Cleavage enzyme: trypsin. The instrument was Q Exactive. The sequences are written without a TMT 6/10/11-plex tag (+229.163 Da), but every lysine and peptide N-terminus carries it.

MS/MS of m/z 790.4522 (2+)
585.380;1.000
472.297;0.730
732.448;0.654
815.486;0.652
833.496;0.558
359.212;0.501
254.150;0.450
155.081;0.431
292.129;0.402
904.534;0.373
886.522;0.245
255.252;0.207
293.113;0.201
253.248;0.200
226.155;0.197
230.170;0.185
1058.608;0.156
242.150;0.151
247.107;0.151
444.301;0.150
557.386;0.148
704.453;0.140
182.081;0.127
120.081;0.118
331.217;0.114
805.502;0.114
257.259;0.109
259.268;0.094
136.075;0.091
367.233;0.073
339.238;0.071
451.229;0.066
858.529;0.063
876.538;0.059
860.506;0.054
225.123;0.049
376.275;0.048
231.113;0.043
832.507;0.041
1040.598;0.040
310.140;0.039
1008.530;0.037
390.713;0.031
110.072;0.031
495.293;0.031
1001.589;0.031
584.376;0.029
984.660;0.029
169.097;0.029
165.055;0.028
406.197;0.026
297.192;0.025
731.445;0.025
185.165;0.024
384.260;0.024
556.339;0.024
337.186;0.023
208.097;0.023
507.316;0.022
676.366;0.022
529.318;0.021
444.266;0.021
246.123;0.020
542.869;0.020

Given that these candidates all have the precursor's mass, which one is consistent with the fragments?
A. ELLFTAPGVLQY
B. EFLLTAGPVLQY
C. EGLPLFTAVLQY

Answer: A
b and y ions matched in the spectrum: 11 for A, 8 for B and 6 for C.

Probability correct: 0.99
What each peak is: {"imm(F)": 120.081, "imm(Y)": 136.075, "int. PG": 155.081, "int. AP": 169.097, "y1": 182.081, "whole tag": 230.170, "int. LQ": 242.150, "int. PGV": 254.150, "y2-H2O": 292.129, "y2-NH3": 293.113, "y2": 310.140, "a1": 331.217, "b1": 359.212, "int. PGVL": 367.233, "y3-NH3": 406.197, "a2": 444.301, "b2": 472.297, "int. PGVLQ": 495.293, "a3": 557.386, "b3": 585.380, "y6": 676.366, "a4": 704.453, "b4": 732.448, "a5": 805.502, "b5-H2O": 815.486, "b5": 833.496, "a6": 876.538, "b6-H2O": 886.522, "b6": 904.534, "b7": 1001.589, "b8-H2O": 1040.598, "b8": 1058.608}